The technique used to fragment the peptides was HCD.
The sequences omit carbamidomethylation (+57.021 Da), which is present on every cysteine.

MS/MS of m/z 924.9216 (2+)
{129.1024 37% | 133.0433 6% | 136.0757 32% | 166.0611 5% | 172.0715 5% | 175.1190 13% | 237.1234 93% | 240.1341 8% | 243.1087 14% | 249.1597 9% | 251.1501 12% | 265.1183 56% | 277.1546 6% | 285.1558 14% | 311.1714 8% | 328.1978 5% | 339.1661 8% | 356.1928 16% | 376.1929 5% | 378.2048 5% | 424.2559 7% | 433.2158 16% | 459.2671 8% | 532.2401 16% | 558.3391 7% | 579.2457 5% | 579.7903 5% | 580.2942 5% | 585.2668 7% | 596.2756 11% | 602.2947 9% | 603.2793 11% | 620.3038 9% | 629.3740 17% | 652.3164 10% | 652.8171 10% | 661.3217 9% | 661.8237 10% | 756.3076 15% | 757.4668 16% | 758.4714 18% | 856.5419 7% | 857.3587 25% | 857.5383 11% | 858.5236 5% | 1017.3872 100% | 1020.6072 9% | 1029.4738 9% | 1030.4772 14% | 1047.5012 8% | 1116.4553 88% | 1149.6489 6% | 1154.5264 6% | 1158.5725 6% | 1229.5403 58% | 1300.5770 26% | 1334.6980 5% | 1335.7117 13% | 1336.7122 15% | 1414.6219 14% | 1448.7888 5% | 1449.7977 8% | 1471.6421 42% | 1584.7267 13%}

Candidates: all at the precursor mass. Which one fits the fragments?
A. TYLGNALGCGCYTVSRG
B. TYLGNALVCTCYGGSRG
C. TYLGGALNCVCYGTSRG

Final answer: B, TYLGNALVCTCYGGSRG. Compare the matched b and y ions: 9 for A, 15 for B and 5 for C.

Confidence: very high
Annotation: 1017.3872 [y9]; 237.1234 [a2]; 1116.4553 [y10]; 1229.5403 [y11]; 265.1183 [b2]; 1471.6421 [y14]; 136.0757 [immonium Y]; 1300.5770 [y12]; 857.3587 [y8]; 356.1928 [internal LGNA]; 433.2158 [y5]; 532.2401 [b5-NH3]; 756.3076 [y7]; 1414.6219 [y13]; 243.1087 [internal GNA]; 285.1558 [internal LGN]; 1584.7267 [y15]; 596.2756 [y6]; 603.2793 [b6-NH3]; 249.1597 [internal YL-CO]; 620.3038 [b6]; 602.2947 [b6-H2O]; 277.1546 [internal YL]; 133.0433 [immonium C(cam)]; 172.0715 [internal GN]; 376.1929 [y4]; 378.2048 [b3]